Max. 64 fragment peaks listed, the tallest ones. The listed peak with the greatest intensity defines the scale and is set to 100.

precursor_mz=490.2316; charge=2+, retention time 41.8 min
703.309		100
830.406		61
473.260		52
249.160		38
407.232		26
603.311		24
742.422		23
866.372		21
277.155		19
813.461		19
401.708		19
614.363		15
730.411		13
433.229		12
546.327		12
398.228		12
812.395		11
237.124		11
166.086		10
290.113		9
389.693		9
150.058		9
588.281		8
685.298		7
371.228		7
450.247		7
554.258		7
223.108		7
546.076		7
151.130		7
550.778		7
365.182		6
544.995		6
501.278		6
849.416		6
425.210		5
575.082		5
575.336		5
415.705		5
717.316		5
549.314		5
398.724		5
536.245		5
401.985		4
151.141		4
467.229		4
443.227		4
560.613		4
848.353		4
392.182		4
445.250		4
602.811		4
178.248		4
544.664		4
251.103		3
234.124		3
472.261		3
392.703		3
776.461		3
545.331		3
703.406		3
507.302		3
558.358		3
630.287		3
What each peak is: 150.06: y1 +M | 588.28: y5 | 703.31: y6 +D | 866.37: y7 +Y | 277.16: b2 +IY | 392.18: b3 +D | 630.29: b5 +TH | 717.32: b6 +S | 830.41: b7 +L | 415.71: b7^2 | 685.30: y6-H2O | 848.35: y7-H2O | 812.40: b7-H2O | 249.16: a2
Proposed peptide: IYDTHSLM
Estimated confidence: almost certain, 99%
Lower-ranked matches: none in contention
PTMs: none | Elemental formula: C43H66N10O14S | Precursor error: +0.6 ppm | Bonds covered: 6 of 7 | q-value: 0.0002 | From protein: Protein lifeguard 4 (TMBIM4, Q9HC24) | Organism: Homo sapiens

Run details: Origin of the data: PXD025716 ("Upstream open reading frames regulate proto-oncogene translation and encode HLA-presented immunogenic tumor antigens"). organism=Homo sapiens. The sample: material: CD34-enriched hematopoietic progenitor cells from mobilized blood; clinical group: benign (no hematological malignancy); extract: HLA class I peptides (W6/32 immunoaffinity); method: nano-LC-MS/MS, Orbitrap Fusion Lumos, CID, positive. These are peptides measured without any protease digest. Fragmentation by CID.